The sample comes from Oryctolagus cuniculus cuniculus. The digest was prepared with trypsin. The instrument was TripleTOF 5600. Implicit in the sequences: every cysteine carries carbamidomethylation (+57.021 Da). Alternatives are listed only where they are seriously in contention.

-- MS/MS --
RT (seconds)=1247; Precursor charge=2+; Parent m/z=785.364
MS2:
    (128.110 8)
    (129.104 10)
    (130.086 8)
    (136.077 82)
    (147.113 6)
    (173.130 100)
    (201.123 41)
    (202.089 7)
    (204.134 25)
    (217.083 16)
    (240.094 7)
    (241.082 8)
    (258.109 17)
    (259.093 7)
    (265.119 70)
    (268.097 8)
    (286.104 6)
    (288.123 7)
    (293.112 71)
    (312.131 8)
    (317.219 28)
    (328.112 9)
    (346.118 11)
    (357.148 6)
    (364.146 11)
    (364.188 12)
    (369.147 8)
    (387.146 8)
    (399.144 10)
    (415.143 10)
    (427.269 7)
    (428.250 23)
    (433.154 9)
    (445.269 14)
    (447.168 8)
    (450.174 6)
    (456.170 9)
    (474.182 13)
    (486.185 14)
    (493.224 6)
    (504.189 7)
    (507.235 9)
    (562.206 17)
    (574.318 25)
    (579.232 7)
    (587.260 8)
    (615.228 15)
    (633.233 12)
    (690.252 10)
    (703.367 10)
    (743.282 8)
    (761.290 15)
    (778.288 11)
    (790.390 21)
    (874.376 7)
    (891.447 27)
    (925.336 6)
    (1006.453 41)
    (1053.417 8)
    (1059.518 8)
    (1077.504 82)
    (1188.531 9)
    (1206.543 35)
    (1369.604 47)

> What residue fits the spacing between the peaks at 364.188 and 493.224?
They sit 129.036 apart, and that matches glutamate (E) (residue mass 129.043).

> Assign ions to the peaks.
y1-H2O+	129.104
y1-NH3+	130.086
Y immonium	136.077
y1+	147.113
a2+	173.130
b2+	201.123
y2+	204.134
int DT	217.083
int EE-H2O	241.082
int EQ	258.109
int EE	259.093
int YE-CO	265.119
int YE	293.112
y3+	317.219
b3+	364.188
y4-NH3+	428.250
int DTSE	433.154
y4+	445.269
int TSEE	447.168
int SEEQ	474.182
b4+	493.224
y5+	574.318
y6+	703.367
y7+	790.390
y8+	891.447
y9+	1006.453
y10+	1077.504
y11-H2O+	1188.531
y11+	1206.543
y12+	1369.604

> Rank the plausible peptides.
TVYEADTSEEQIGK
Estimated confidence: near certain
Also possible: none in contention

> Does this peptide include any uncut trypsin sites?
Missed sites: 0.

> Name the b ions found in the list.
b2, b3 and b4.

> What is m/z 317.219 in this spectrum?
m/z 317.219 is identified as y3+, representing the last 3 residues (IGK), charge 1+.